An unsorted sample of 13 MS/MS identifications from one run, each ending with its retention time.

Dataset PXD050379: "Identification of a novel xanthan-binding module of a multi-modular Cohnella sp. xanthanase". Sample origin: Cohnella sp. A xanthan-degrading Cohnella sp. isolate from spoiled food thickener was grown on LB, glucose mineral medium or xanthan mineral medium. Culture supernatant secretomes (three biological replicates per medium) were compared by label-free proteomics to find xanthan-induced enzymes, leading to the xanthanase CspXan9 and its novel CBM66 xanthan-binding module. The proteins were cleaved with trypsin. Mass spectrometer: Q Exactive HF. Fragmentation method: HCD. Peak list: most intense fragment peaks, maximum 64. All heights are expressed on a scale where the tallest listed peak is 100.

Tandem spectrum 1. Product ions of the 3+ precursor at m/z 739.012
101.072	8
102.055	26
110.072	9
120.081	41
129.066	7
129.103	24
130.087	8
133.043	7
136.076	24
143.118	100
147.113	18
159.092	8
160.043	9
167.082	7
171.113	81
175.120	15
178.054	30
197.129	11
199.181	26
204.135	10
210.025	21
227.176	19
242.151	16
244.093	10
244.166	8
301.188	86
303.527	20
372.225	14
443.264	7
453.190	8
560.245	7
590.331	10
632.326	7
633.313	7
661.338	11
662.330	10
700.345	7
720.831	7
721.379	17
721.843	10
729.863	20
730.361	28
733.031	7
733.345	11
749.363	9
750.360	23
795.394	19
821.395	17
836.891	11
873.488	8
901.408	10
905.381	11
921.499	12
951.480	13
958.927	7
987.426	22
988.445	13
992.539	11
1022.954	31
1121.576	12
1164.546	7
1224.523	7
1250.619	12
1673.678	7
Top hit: GLAGDETDGHVDNIAC[Carbamidomethyl]FAAPGK
Est. probability: 99%
Annotation: internal AG-CO (101.072); immonium E (102.055); immonium H (110.072); immonium F (120.081); internal AG (129.066); y1-H2O (129.103); y1-NH3 (130.087); immonium C(cam) (133.043); a2 (143.118); y1 (147.113); b2 (171.113); y2 (204.135); b3 (242.151); internal AGD (244.093); y3 (301.188); y4 (372.225); y5 (443.264); y6 (590.331); y13++ (700.345); b15++ (733.345); y7 (750.360); y8 (821.395); y16++ (836.891); y17++ (901.408); y18++ (958.927); y19++ (987.426); y20++ (1022.954)
RT: 46.7 min

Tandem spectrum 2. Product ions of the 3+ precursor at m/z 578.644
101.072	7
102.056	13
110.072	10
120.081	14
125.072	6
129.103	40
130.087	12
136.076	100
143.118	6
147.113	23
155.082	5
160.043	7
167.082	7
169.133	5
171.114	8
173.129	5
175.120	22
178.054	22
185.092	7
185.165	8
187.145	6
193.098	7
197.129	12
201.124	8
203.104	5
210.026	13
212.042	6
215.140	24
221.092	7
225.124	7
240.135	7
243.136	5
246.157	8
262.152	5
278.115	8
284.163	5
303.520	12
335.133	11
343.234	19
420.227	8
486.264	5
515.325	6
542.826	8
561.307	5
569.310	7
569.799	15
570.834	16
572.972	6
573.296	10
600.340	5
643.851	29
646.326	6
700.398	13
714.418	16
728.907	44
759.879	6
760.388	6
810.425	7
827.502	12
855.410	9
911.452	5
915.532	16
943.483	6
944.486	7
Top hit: GGYGLSDEKIAQTAPVK
Est. probability: 99%
Annotation: immonium Q (101.072); immonium E (102.056); y1-H2O (129.103); y1-NH3 (130.087); immonium Y (136.076); internal GL-CO (143.118); y1 (147.113); internal PV-CO (169.133); internal GL (171.114); internal LS-CO (173.129); internal GY-CO (193.098); internal PV (197.129); internal LS (201.124); internal GY (221.092); b3 (278.115); b4 (335.133); y3 (343.234); y5 (515.325); y10++ (542.826); prec-NH3+++ (572.972); y11++ (600.340); y12++ (643.851); y13++ (700.398); y7 (714.418); y14++ (728.907); y15++ (810.425); y8 (827.502)
RT: 40.1 min

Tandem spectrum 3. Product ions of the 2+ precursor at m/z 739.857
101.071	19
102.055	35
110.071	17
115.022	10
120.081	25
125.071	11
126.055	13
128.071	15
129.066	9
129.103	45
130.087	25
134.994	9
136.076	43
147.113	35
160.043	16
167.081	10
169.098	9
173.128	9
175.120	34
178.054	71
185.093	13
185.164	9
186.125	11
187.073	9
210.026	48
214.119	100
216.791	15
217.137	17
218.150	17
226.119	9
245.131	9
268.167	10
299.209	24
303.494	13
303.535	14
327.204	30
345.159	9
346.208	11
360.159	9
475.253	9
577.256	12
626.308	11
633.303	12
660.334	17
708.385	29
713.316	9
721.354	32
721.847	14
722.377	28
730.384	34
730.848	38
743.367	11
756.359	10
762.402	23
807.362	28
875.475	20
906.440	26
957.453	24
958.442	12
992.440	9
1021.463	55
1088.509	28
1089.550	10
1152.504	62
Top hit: GGVIMDVM[Oxidation]NAEQAK
Est. probability: 99%
Annotation: immonium Q (101.071); immonium E (102.055); y1-H2O (129.103); y1-NH3 (130.087); y1 (147.113); a3 (186.125); b3 (214.119); y2 (218.150); a4 (299.209); b4 (327.204); y3 (346.208); internal IMD (360.159); y4 (475.253); y11++ (633.303); y6 (660.334); prec-H2O++ (730.848); y7-CH4SO (743.367); y7 (807.362); y8 (906.440); y9 (1021.463); y10-CH4SO (1088.509); y10 (1152.504)
RT: 43.5 min

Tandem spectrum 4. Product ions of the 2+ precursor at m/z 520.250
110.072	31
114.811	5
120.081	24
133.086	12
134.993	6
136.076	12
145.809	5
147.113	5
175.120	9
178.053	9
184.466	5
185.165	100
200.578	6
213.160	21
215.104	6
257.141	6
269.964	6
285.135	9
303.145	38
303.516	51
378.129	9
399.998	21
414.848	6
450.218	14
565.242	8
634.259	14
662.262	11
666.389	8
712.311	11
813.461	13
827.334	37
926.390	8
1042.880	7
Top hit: LVDFDFHF
Est. probability: 99%
Annotation: immonium H (110.072); immonium F (120.081); a2 (185.165); b2 (213.160); internal VD (215.104); y2-H2O (285.135); y2 (303.145); internal DFD (378.129); y3 (450.218); y4 (565.242); y5 (712.311); y6 (827.334)
RT: 61.7 min

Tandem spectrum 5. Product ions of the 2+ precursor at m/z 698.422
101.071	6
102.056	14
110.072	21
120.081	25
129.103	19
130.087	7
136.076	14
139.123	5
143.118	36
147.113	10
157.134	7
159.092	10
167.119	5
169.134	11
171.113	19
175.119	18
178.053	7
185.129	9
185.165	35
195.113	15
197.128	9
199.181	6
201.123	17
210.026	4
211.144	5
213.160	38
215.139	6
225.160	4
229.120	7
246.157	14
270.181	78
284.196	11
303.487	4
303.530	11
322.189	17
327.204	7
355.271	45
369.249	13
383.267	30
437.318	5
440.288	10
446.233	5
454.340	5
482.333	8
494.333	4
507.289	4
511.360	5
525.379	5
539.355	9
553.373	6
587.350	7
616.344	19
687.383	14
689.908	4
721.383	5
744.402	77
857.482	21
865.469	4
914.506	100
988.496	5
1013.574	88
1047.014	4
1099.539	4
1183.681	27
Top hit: VLGIVGLGAGIAEAR
Est. probability: 99%
Annotation: immonium E (102.056); internal LG-CO (143.118); internal IA-CO (157.134); internal LG (171.113); y1 (175.119); internal IA (185.129); a2 (185.165); b2 (213.160); y2 (246.157); b3 (270.181); internal LGI (284.196); internal GIVG (327.204); a4 (355.271); b4 (383.267); y4 (446.233); a5 (454.340); b5 (482.333); y11++ (507.289); a6 (511.360); b6 (539.355); y6 (616.344); y7 (687.383); prec-NH3++ (689.908); y8 (744.402); y9 (857.482); y10 (914.506); y11 (1013.574); y13 (1183.681)
RT: 57.8 min

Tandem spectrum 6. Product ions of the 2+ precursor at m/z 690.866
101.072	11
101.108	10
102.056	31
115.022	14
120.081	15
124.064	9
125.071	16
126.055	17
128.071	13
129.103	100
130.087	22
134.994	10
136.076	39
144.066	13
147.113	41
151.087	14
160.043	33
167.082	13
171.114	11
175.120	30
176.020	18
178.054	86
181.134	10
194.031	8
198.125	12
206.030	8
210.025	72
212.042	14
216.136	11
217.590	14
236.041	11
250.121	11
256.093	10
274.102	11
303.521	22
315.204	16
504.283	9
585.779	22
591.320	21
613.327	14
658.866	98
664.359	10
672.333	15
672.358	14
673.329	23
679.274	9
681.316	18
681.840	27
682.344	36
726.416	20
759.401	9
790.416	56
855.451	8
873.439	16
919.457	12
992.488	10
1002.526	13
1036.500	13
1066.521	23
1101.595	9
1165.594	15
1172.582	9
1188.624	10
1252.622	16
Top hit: KSVFEPM[Oxidation]QTGIK
Est. probability: 99%
Annotation: immonium Q (101.072); a1 (101.108); immonium E (102.056); immonium F (120.081); y1-H2O (129.103); y1-NH3 (130.087); y1 (147.113); b2-H2O (198.125); b2 (216.136); b3 (315.204); b5 (591.320); prec-CH4SO++ (658.866); prec-NH3++ (682.344); y7-CH4SO (726.416); y7 (790.416); y8 (919.457); y9-CH4SO (1002.526); y9 (1066.521); y10-CH4SO (1101.595); y10 (1165.594); y11-CH4SO (1188.624); y11 (1252.622)
RT: 35.3 min

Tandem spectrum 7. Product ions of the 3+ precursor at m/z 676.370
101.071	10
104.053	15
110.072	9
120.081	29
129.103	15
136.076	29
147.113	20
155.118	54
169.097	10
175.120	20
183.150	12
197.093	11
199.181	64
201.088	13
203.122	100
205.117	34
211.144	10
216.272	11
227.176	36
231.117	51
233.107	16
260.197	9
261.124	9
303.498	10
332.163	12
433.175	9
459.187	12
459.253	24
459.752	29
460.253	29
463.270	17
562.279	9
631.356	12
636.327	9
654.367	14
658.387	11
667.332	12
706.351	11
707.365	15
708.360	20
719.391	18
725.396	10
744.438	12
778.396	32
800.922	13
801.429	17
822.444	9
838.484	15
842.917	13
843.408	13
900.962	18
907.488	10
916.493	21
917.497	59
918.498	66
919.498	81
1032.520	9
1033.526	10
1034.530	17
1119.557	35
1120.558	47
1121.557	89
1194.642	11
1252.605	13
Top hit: LLAEYGSVEQVLAHAGEIK
Est. probability: 99%
Annotation: immonium Q (101.071); immonium H (110.072); y1-H2O (129.103); immonium Y (136.076); y1 (147.113); a2 (199.181); b2 (227.176); y2 (260.197); y14++ (719.391); y7 (725.396); y15++ (800.922); y15++ M+1 (801.429); y8 (838.484); y17++ (900.962); y11 (1194.642)
RT: 57.6 min

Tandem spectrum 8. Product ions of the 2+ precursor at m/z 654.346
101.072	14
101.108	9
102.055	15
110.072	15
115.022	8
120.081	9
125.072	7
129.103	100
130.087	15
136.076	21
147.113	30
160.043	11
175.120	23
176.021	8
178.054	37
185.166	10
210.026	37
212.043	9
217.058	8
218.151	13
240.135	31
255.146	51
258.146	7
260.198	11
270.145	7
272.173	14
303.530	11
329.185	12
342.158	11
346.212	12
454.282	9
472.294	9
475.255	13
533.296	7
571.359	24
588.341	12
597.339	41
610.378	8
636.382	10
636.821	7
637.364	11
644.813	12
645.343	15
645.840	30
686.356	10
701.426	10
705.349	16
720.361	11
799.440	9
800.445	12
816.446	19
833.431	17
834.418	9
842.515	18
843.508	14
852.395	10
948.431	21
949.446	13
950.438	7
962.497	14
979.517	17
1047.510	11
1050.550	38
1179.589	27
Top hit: KEAYDIIEQAK
Est. probability: 99%
Annotation: immonium Q (101.072); a1 (101.108); immonium E (102.055); y1-H2O (129.103); y1-NH3 (130.087); immonium Y (136.076); y1 (147.113); y2 (218.151); b2-H2O (240.135); b2 (258.146); b3 (329.185); y3 (346.212); y4 (475.255); y5 (588.341); prec-H2O++ (645.343); prec-NH3++ (645.840); y6 (701.426); b6 (720.361); y7-NH3 (799.440); y7 (816.446); b7 (833.431); b8 (962.497); y8 (979.517); y9 (1050.550); y10 (1179.589)
RT: 39.5 min

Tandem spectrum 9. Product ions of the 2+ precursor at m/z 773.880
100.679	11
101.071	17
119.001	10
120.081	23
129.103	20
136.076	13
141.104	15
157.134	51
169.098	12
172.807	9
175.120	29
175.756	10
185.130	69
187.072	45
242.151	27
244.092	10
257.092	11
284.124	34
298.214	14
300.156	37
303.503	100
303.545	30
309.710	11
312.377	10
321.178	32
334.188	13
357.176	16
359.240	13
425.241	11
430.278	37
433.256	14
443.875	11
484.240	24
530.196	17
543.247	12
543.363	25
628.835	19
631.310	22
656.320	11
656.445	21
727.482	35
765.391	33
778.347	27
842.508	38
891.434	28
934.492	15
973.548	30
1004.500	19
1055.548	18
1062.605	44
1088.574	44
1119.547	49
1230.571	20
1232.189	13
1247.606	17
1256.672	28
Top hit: DALQDLLM[Oxidation]FYSSK
Est. probability: 99%
Annotation: immonium Q (101.071); immonium F (120.081); y1-H2O (129.103); immonium Y (136.076); b2 (187.072); b3 (300.156); y3 (321.178); internal LQD (357.176); y4 (484.240); b5 (543.247); y5 (631.310); b6 (656.320); y6 (778.347); y7 (891.434); y8 (1004.500); y9-CH4SO (1055.548); y9 (1119.547); y10-NH3 (1230.571); y10 (1247.606)
RT: 65.9 min

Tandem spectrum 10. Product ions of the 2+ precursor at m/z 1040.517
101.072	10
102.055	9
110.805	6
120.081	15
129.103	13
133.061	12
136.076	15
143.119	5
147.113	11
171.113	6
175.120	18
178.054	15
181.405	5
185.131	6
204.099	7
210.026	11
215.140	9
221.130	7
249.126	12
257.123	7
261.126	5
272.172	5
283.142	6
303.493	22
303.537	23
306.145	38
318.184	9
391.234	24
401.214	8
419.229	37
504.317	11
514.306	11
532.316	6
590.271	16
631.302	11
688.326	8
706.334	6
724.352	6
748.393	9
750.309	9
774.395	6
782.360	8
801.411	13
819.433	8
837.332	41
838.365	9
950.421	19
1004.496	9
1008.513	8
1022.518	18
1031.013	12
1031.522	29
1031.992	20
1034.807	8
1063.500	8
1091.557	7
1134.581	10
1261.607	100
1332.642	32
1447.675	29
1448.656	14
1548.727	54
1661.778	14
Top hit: TFGLITDAPTLISC[Carbamidomethyl]PTC[Carbamidomethyl]GR
Est. probability: 99%
Annotation: immonium F (120.081); internal GL-CO (143.119); internal GL (171.113); y1 (175.120); internal IT (215.140); a2 (221.130); b2 (249.126); b3 (306.145); internal FGL (318.184); a4 (391.234); b4-H2O (401.214); b4 (419.229); a5 (504.317); b5-H2O (514.306); b5 (532.316); y5 (590.271); y11++ (631.302); y13++ (724.352); b7 (748.393); y6 (750.309); b8-H2O (801.411); b8 (819.433); y7 (837.332); y8 (950.421); prec-H2O++ (1031.522); prec-NH3++ (1031.992); y9 (1063.500); y11 (1261.607); y12 (1332.642); y13 (1447.675); y14 (1548.727); y15 (1661.778)
RT: 58.6 min

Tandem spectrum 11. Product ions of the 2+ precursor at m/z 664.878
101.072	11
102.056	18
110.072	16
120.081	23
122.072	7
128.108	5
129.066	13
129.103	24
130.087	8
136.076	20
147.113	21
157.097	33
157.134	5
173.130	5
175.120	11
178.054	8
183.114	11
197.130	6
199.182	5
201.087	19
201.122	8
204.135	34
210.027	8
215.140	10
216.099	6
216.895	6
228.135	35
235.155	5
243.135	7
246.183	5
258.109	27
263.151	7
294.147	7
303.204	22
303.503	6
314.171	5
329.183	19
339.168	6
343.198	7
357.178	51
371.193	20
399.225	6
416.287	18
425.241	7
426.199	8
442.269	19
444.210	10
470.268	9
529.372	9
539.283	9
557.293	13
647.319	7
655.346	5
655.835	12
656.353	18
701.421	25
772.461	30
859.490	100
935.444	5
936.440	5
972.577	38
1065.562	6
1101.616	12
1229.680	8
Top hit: VGAEISAGDILVGK
Est. probability: 99%
Annotation: internal GA-CO (101.072); immonium E (102.056); internal GA (129.066); a2 (129.103); y1-NH3 (130.087); y1 (147.113); b2 (157.097); internal IS-CO (173.130); internal IS-H2O (183.114); internal AE (201.087); internal IS (201.122); y2 (204.135); internal EI-CO (215.140); internal SAG (216.099); b3 (228.135); internal EI (243.135); internal GAE (258.109); y3 (303.204); internal AEI (314.171); a4 (329.183); b4-H2O (339.168); b4 (357.178); internal GAEI (371.193); internal GDIL (399.225); y4 (416.287); y5 (529.372); b6-H2O (539.283); b6 (557.293); y7 (701.421); y8 (772.461); y9 (859.490); y10 (972.577); y11 (1101.616); y13 (1229.680)
RT: 51.0 min

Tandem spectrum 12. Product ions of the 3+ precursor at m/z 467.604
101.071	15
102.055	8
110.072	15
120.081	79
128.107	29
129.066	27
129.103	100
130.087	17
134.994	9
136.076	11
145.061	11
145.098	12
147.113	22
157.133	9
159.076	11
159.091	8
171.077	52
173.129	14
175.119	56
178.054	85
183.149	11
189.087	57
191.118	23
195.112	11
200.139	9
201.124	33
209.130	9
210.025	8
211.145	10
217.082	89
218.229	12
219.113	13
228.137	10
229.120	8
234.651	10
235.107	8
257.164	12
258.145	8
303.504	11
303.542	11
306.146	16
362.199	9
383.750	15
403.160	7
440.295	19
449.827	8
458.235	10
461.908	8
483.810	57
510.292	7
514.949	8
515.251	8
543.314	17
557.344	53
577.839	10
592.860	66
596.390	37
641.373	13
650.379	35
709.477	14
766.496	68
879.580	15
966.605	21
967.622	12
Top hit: TDAFSLGLKPPVR
Est. probability: 99%
Annotation: immonium F (120.081); internal SL-CO (173.129); y1 (175.119); a2 (189.087); internal AF-CO (191.118); internal PP (195.112); internal SL (201.124); b2 (217.082); internal AF (219.113); y4++ (234.651); internal FS (235.107); y2-NH3 (257.164); internal SLG (258.145); internal AFS (306.146); y7++ (383.750); y8++ (440.295); y9++ (483.810); y10++ (557.344); y11++ (592.860); y5 (596.390); y12-H2O++ (641.373); y12++ (650.379); y6 (709.477); y7 (766.496); y8 (879.580); y9 (966.605)
RT: 49.3 min

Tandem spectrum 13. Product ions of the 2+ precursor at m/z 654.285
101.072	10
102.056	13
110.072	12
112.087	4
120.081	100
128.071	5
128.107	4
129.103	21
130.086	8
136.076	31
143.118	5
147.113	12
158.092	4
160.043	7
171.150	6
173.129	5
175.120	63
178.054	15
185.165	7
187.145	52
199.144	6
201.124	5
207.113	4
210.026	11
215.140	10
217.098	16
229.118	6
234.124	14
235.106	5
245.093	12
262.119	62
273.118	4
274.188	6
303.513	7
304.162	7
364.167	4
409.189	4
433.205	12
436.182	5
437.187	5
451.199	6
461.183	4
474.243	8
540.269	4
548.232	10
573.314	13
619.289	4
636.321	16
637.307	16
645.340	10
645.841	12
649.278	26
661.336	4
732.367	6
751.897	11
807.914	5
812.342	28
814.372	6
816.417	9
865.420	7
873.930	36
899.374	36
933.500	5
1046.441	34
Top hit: FNFSYTDEER
Est. probability: 99%
Annotation: immonium E (102.056); immonium R-NH3 (112.087); immonium F (120.081); immonium Y (136.076); y1-NH3 (158.092); y1 (175.120); internal FS-CO (207.113); internal FS-H2O (217.098); a2 (234.124); internal FS (235.106); b2-NH3 (245.093); b2 (262.119); y2 (304.162); b3 (409.189); y3 (433.205); y4 (548.232); y5 (649.278); y6 (812.342); y7 (899.374); y8 (1046.441)
RT: 44.9 min